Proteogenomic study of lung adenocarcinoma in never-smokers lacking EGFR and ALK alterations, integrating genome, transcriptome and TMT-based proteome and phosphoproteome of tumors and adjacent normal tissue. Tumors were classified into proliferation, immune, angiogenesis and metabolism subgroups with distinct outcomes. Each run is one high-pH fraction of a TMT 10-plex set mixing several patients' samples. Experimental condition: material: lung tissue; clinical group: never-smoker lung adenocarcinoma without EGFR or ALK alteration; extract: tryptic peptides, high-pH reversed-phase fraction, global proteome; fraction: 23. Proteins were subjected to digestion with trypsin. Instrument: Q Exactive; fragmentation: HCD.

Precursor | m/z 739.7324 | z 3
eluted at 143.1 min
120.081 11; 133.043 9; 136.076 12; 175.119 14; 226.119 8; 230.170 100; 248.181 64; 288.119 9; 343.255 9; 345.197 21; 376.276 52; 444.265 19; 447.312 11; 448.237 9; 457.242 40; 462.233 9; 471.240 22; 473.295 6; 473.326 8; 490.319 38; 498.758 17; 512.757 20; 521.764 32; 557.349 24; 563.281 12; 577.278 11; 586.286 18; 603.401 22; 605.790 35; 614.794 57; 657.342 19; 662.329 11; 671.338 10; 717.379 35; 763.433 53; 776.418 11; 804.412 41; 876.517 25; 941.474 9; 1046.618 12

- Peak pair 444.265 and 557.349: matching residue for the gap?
  It works out to 113.084, which fits leucine or isoleucine (L/I) (residue mass 113.084).

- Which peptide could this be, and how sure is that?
  (tmt)-DVIC(cam)SHTEGLIC(cam)LNK(tmt) (firm, 99%)

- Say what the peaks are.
  - 376.276: y1
- 490.319: y2
- 603.401: y3
- 763.433: y4
- 876.517: y5
- 1046.618: y7
- 345.197: b1
- 444.265: b2
- 557.349: b3
- 717.379: b4
- 804.412: b5
- 941.474: b6
- 471.240: b6^2
- 521.764: b7^2
- 586.286: b8^2
- 614.794: b9^2
- 671.338: b10^2
- 473.295: y2-NH3
- 462.233: b6-H2O^2
- 512.757: b7-H2O^2
- 577.278: b8-H2O^2
- 605.790: b9-H2O^2
- 662.329: b10-H2O^2
- 776.418: a5
- 288.119: internal-TEG
- 133.043: imm(C(cam))
- 230.170: cleaved tag

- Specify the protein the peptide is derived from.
  Mucin-5AC (MUC5AC, P98088), residues 1640 to 1654.

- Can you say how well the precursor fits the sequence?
  The calculated m/z comes out at 739.7306, for an error of +2.5 ppm.

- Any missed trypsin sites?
  Zero missed sites.

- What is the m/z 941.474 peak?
  m/z 941.474, ion b6, the first 6 residues (DVICSH), charge 1+.